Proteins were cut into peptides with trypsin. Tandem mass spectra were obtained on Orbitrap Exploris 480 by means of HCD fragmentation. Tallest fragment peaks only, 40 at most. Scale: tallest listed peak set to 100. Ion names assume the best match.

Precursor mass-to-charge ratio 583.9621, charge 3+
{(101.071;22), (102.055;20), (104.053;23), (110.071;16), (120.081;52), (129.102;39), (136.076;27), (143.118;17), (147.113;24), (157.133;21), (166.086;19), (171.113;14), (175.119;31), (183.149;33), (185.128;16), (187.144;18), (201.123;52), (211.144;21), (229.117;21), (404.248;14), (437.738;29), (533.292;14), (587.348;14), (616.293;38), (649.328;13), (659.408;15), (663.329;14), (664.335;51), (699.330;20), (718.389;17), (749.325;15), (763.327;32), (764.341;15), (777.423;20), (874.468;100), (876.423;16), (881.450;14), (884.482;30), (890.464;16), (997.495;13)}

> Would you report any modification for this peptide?
Yes. The peptide carries the following: oxidation on M7.

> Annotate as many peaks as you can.
y1 +K	147.113
y4 +GSL	404.248
y5 +E	533.292
y6 +M	664.335
y7 +I	777.423
y8 +P	874.468
y8^2	437.738
b6	616.293
b7 +M[Oxidation]	763.327
y1-H2O	129.102
b7-CH4SO	699.330
Imm-E	102.055
Imm-M	104.053

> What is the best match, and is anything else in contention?
DKDSVAM[Oxidation]LPIMEGSLK, almost certain

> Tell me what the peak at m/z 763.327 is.
Peak m/z 763.327 -> b7: the first 7 residues (DKDSVAM), charge 1+.

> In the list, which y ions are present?
y1, y4, y5, y6, y7 and y8.

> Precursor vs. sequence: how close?
The mass error is -2.5 ppm, as the calculated m/z is 583.9636.

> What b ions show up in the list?
b6 and b7.